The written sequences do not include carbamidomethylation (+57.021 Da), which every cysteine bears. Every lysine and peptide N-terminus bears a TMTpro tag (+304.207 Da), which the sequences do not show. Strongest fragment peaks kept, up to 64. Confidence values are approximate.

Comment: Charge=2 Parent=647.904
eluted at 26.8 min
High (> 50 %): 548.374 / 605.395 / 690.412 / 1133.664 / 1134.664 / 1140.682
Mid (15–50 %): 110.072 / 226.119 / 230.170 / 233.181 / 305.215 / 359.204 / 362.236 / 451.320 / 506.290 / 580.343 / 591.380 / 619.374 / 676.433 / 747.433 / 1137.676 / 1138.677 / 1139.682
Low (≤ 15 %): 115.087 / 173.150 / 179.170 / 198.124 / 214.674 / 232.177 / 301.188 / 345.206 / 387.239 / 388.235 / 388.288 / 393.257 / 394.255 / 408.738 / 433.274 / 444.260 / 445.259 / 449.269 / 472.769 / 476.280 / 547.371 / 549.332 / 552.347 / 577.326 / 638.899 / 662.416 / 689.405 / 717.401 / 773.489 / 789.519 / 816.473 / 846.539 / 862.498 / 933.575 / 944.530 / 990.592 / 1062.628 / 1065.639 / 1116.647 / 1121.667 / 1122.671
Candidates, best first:
1. GSGLAGPK (99%)
Calculated mass: 1293.7902 Da
Share of listed intensity explained: 44%
Cleavages seen: 7 of 7
Protein match: Actin-binding protein WASF2 (WASF2, Q9Y6W5)
Position in protein: 283-290
Stretches of unproven order: none
Fragment ions:
mz,ion
226.119,AGP internal
305.215,tag ion
362.236,b1
449.269,b2
451.320,y1
506.290,b3
548.374,y2
591.380,a4
605.395,y3
619.374,b4
638.899,parent-H2O^2
662.416,a5
676.433,y4
690.412,b5
747.433,b6
789.519,y5
846.539,y6
933.575,y7

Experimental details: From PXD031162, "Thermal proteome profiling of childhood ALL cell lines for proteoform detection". The sample was prepared from Homo sapiens. Sample details: material: cells; health: childhood B cell precursor acute lymphoblastic leukemia; extract: soluble protein after heat treatment; fraction: 57. Proteins were cut into peptides with trypsin. These are HCD spectra acquired on Q Exactive HF.